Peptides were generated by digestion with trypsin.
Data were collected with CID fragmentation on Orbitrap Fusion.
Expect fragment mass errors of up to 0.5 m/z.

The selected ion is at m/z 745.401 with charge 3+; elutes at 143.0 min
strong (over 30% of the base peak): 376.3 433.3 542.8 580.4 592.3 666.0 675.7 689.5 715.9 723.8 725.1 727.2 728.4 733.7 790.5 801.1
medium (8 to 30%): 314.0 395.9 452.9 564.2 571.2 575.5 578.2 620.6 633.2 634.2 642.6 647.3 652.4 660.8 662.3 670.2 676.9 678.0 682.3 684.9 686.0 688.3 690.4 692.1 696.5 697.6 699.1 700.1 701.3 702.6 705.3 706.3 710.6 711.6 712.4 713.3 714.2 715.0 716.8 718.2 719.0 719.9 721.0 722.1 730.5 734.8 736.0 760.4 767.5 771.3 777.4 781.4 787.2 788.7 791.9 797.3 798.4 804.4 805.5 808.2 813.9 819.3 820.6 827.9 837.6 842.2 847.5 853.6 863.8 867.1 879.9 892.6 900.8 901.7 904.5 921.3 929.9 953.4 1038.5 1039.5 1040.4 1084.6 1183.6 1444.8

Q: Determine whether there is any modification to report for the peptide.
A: Yes, the peptide carries a TMT 6/10/11-plex tag on the N-terminus and a TMT 6/10/11-plex tag on K16.

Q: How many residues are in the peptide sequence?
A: Residues: 16.

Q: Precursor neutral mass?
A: 2233.181 Da, which is the difference m/z − 1.00728 multiplied by 3.

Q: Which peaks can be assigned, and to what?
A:
mz,ion
376.3,y1 +K(tmt)
433.3,y2 +G
580.4,y3 +F
790.5,y5 +PI
904.5,y6 +N
801.1,y12++
808.2,b6
1084.6,b8 +LY
542.8,b8++
1183.6,b9 +V
592.3,b9++
666.0,b10++ +F
1444.8,b11 +N
771.3,b12++ +P
827.9,b13++ +I
901.7,b14++ +F
714.2,y10++ or b11-H2O++

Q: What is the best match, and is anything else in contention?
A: (tmt)-ESGMSSLYVFNPIFGK(tmt)
Certainty: 99%

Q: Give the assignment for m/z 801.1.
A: You are looking at y12++ at m/z 801.1, which corresponds to the last 12 residues (SSLYVFNPIFGK), charge 2+.

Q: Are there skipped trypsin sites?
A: None present.

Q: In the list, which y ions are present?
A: y1, y2, y3, y5, y6 and y12.

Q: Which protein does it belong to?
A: ER membrane protein complex subunit 1 (EMC1, Q8N766), residues 595 to 610.